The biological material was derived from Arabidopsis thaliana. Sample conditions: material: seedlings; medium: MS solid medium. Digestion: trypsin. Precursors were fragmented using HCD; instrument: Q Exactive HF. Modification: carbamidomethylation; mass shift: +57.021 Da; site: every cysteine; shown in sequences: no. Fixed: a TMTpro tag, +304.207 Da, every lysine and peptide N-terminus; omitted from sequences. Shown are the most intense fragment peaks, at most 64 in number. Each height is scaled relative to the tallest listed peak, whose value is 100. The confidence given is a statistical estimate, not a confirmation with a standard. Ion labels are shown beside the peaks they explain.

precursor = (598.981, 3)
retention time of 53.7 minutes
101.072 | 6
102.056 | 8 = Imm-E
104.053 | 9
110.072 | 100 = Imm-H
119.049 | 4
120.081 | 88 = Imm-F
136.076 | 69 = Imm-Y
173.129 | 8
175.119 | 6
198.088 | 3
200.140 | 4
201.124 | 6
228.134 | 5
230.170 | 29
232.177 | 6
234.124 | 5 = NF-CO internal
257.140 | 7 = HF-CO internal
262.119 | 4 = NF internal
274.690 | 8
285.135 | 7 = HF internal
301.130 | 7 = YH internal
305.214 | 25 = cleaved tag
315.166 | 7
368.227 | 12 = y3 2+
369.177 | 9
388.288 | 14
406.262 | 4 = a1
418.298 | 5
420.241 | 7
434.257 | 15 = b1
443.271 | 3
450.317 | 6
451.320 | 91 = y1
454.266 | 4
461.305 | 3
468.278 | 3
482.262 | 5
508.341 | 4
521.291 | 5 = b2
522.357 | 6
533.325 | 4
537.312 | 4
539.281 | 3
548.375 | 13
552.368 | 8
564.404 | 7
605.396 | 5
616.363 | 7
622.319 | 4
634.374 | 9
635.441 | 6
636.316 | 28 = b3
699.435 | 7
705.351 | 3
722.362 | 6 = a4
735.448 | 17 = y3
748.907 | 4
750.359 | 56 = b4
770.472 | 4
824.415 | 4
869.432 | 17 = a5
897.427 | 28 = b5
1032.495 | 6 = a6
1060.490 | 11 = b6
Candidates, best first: {"ESDNFYHFK": 0.99}
Mods: only the fixed ones | Explained intensity: 70% | Cleavages seen: 7 of 8 | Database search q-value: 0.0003 | Neutral mass: 1793.921 Da | Order not fixed by the main ion series: H7-F8